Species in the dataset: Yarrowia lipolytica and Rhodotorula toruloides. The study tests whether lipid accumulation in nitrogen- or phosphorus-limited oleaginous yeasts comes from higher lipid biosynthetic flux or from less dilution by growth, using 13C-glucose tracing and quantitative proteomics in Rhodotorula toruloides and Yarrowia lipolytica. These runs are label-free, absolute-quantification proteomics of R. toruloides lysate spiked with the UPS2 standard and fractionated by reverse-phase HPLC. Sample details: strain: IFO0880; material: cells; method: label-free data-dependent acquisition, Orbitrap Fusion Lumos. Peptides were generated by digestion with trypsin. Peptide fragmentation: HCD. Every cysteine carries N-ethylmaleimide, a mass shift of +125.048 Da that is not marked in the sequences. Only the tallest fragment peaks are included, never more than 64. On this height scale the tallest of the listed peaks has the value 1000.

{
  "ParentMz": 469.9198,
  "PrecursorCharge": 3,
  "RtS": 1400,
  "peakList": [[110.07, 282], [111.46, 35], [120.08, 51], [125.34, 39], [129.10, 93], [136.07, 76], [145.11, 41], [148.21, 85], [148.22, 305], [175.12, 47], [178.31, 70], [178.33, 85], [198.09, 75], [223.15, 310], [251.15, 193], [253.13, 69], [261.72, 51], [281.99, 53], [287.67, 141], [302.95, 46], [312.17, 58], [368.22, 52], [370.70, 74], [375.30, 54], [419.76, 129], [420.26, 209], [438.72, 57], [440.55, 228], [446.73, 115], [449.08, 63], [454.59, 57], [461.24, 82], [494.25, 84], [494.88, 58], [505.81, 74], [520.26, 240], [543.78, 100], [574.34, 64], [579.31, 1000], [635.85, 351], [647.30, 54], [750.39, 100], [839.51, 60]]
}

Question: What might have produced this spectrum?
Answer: HIAVSNPDVSGRR
Confidence: 99%

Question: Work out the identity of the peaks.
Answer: 579.31 y11(2+), 635.85 y12(2+), 223.15 a2, 110.07 imm(H), 251.15 b2, 287.67 y5(2+), 543.78 y10(2+), 494.25 y9(2+), 574.34 y5, 175.12 y1

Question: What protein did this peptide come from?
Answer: AFG3 family protein (Rt10032_c19g6206, A0A511KP92, Rhodotorula toruloides), residues 503 to 515; the same sequence is also encoded elsewhere (other genes: 2).

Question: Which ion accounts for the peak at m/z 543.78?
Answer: The m/z 543.78 peak is y10(2+), meaning the last 10 residues (VSNPDVSGRR), charge 2+.